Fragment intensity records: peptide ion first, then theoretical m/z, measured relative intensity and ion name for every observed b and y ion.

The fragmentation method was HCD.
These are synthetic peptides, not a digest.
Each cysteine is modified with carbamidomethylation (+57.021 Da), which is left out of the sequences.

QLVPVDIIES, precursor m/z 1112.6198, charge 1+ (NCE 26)
242.150 10 b2
341.218 15 b3
438.271 3 b4
537.340 4 b5
652.366 7 b6
765.451 20 b7
772.409 100 y7
871.477 11 y8
878.535 17 b8
1007.577 14 b9

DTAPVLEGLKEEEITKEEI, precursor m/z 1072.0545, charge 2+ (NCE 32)
132.102 18 y1
217.082 36 b2
261.145 6 y2
288.119 24 b3
385.172 62 b4
390.187 11 y3
484.240 40 b5
518.282 84 y4
597.324 30 b6
619.330 75 y5
706.351 3 b13++
709.375 7 y12++
726.367 20 b7
732.414 12 y6
783.388 16 b8
830.438 16 y14++
861.456 7 y7
877.465 3 b16++
896.472 16 b9
928.499 100 y16++
941.986 40 b17++
964.017 15 y17++
990.499 8 y8
1006.507 36 b18++
1119.542 10 y9
1153.610 8 b11
1247.637 15 y10
1282.652 11 b12
1411.695 11 b13
1417.742 16 y12
1524.779 5 b14
1546.785 7 y13

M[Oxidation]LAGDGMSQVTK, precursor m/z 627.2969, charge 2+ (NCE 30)
147.113 14 y1
248.160 13 y2
261.127 60 b2
332.164 40 b3
347.229 7 y3
475.287 4 y4
504.212 5 b5
562.320 18 y5
693.360 4 y6
750.381 29 y7
865.408 12 y8
907.365 1 b9
922.430 83 y9
993.467 100 y10
1106.551 11 y11

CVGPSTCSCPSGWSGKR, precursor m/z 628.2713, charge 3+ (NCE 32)
175.119 18 y1
260.106 28 b2
317.128 13 b3
360.235 3 y3
437.730 22 y8++
447.267 10 y4
517.745 3 y9++
633.347 4 y5
641.277 10 y11++
690.368 16 y6
691.801 13 y12++
735.317 9 y13++
777.400 16 y7
783.843 27 y14++
812.354 100 y15++
861.888 4 y16++
874.453 75 y8
1034.484 13 y9
1121.516 16 y10
1281.546 9 y11

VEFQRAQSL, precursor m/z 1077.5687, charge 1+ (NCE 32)
229.118 19 b2
376.187 12 b3
504.245 8 b4
574.331 11 y5
660.346 54 b5
702.389 5 y6
731.383 16 b6
849.458 100 y7
859.442 17 b7
946.474 20 b8

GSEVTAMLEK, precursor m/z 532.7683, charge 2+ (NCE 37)
145.061 27 b2
147.113 26 y1
274.103 27 b3
276.155 36 y2
346.686 3 y6++
373.172 2 b4
389.239 46 y3
520.280 38 y4
591.317 43 y5
692.365 100 y6
791.433 41 y7
920.476 10 y8

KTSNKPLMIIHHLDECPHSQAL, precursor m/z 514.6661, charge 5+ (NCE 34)
132.102 100 y1
203.139 13 y2
230.150 3 b2
317.182 3 b3
328.690 5 b6++
385.232 5 b7++
431.225 4 b4
450.752 4 b8++
467.599 6 b12+++
505.294 3 b13+++
507.294 3 b9++
543.636 5 b14+++
555.289 3 y5
559.320 17 b5
563.836 3 b10++
586.650 4 b15+++
632.366 18 b11++
639.994 4 b16+++
700.895 5 b12++
718.031 3 b18+++
747.042 8 b19+++
900.497 3 b8
959.487 4 b16++

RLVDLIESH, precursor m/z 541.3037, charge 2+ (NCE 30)
156.077 100 y1
243.109 74 y2
372.151 21 y3
484.288 32 b4
597.372 21 b5
710.456 32 b6
839.499 74 b7
926.531 63 b8

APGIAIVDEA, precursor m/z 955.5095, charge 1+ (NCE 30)
169.097 8 b2
226.119 26 b3
334.124 7 y3
339.203 100 b4
410.240 85 b5
523.324 66 b6
546.277 7 y5
622.392 19 b7
737.419 15 b8
866.462 5 b9
884.472 6 y9

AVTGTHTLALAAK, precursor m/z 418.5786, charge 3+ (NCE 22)
147.113 1 y1
171.113 12 b2
218.150 1 y2
412.753 4 y8++
463.277 2 y9++
473.308 2 y5
491.788 7 y10++
542.311 100 y11++
586.392 2 y6
591.846 4 y12++
687.440 2 y7

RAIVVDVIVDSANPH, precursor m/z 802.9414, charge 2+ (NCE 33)
156.077 41 y1
253.130 100 y2
341.230 2 b3
367.172 6 y3
377.235 4 b7++
433.777 10 b8++
438.210 3 y4
440.298 2 b4
483.311 7 b9++
525.242 11 y5
539.366 4 b5
540.824 2 b10++
584.340 2 b11++
640.269 3 y6
654.393 30 b6
725.407 2 b14++
739.337 2 y7
753.462 15 b7
852.421 1 y8
866.546 17 b8
951.489 3 y9
965.614 8 b9
1080.641 26 b10
1167.673 5 b11
1238.710 10 b12
1352.753 53 b13

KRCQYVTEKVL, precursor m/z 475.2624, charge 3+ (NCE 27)
132.102 26 y1
231.170 16 y2
344.716 4 y6++
359.265 5 y3
368.682 13 b5++
418.216 19 b6++
468.740 5 b7++
488.308 5 y4
533.261 30 b8++
573.293 3 b4
589.356 27 y5
597.308 100 b9++
646.843 47 b10++
648.342 4 y10++
688.424 11 y6
736.356 5 b5
835.424 11 b6
936.472 6 b7
1065.515 15 b8

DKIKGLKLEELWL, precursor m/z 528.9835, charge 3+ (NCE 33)
132.102 100 y1
244.129 26 b2
318.181 22 y2
357.213 18 b3
392.258 2 b7++
448.800 3 b8++
485.308 9 b4
513.321 7 b9++
577.843 24 b10++
634.385 60 b11++
655.414 11 b6
727.424 20 b12++
896.593 6 b8
1025.635 5 b9
1154.678 2 b10
1267.762 2 b11